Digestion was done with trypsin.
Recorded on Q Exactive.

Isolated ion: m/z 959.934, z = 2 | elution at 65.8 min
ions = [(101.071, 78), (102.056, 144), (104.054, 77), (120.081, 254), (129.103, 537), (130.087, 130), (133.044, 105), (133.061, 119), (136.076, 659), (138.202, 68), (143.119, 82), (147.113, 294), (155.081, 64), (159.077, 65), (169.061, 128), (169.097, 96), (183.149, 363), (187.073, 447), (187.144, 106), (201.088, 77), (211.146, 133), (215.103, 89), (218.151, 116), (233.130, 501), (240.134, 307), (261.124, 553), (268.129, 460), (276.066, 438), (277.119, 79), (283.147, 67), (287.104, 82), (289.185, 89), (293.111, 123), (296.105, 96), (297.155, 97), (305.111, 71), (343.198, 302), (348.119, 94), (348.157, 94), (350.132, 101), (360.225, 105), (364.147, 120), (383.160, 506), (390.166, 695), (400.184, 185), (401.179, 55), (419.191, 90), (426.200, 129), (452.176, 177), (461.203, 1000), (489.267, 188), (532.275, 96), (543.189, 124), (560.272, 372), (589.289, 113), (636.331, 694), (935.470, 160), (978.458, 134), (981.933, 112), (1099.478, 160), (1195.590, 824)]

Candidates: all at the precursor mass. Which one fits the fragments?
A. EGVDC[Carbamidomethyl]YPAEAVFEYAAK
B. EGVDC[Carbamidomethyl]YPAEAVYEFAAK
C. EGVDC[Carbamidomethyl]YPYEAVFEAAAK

EGVDC[Carbamidomethyl]YPYEAVFEAAAK, candidate C.

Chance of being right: 99%
Annotated peaks:
ion	m/z
y1	147.113
y2	218.151
y3	289.185
y4	360.225
y5	489.267
y6	636.331
y9	935.470
y11	1195.590
b2	187.073
y1-H2O	129.103
y1-NH3	130.087
y4-NH3	343.198
y11-H2O^2	589.289
b2-H2O	169.061
b3-H2O	268.129
b4-H2O	383.160
b5-H2O	543.189
a1	102.056
a2	159.077
internal-EA	201.088
internal-VD	215.103
internal-YP-CO	233.130
internal-YP	261.124
internal-DC[Carbamidomethyl]	276.066
internal-FE	277.119
internal-YE	293.111
internal-FEA	348.157
internal-YEA	364.147
internal-PYE	390.166
internal-FEAA	419.191
internal-PYEA	461.203
internal-PYEAV	560.272
F immonium	120.081
C(cam) immonium	133.044
Y immonium	136.076